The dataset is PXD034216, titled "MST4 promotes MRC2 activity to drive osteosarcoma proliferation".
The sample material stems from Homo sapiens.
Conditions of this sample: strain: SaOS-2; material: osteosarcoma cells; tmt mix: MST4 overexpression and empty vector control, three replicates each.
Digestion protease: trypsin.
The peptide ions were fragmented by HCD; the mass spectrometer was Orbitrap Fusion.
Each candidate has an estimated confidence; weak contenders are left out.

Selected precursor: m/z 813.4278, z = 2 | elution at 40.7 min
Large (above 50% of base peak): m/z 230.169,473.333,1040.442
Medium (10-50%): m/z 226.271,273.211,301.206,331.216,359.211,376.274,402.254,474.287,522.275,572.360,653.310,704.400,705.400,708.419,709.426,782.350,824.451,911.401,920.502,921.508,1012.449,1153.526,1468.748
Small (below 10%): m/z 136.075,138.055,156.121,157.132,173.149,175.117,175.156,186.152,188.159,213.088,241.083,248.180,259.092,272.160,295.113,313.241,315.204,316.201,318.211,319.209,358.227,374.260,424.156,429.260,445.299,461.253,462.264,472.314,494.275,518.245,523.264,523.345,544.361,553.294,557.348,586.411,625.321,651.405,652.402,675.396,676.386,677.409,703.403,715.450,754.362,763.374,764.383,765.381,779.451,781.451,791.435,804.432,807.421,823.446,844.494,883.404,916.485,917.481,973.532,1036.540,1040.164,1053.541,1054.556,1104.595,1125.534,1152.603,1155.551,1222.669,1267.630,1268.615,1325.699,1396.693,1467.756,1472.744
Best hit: (tmt)-EYMEEEIPK(tmt) 0.99
Formula: C67[13C]8H118N12[15N]2O23S
Intensity explained: 50%
Bonds covered: 8 of 8
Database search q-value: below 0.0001
Source protein: Transformation/transcription domain-associated protein (TRRAP, Q9Y4A5)
Position in protein: 1734-1742
Taxon: Homo sapiens
Order not fixed by the main ion series: none
Explained peaks: 376.274 y1+ | 473.333 y2+ | 586.411 y3+ | 715.450 y4+ | 358.227 y4++ | 844.494 y5+ | 973.532 y6+ | 1104.595 y7+ | 1267.630 y8+ | 359.211 b1+ | 522.275 b2+ | 653.310 b3+ | 782.350 b4+ | 911.401 b5+ | 1040.442 b6+ | 1153.526 b7+ | 331.216 a1+ | 494.275 a2+ | 625.321 a3+ | 754.362 a4+ | 883.404 a5+ | 1012.449 a6+ | 1125.534 a7+ | 804.432 precursor-H2O++ | 136.075 imm Y | 230.169 whole tag